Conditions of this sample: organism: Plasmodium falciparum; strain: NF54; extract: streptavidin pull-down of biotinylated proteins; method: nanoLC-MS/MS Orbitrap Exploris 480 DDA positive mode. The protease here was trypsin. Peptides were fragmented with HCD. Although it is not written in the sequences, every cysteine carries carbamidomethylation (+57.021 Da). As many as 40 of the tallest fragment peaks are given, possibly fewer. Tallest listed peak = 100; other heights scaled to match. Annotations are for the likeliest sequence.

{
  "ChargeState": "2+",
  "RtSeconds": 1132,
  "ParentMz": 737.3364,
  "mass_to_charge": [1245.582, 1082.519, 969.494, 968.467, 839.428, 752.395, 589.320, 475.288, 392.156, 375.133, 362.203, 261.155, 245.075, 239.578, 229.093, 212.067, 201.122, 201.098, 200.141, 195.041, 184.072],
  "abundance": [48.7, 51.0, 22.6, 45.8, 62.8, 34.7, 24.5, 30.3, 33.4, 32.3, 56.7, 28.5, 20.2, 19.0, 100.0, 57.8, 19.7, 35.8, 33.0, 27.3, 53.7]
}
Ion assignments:
y(2) +NK: 261.155
y(3) +T: 362.203
y(4) +I: 475.288
y(5) +N: 589.320
y(6) +Y: 752.395
y(7) +S: 839.428
y(8) +E: 968.467
y(9) +N: 1082.519
y(10) +Y: 1245.582
b(2) +NN: 229.093
b(3) +Y: 392.156
b(2)-NH3: 212.067
b(3)-NH3: 375.133
a(2): 201.098
Proposed peptides:
* NNYNESYNITNK (prob. 0.99)
PTMs: none; Formula: C62H92N18O24; Bonds covered: 9 of 11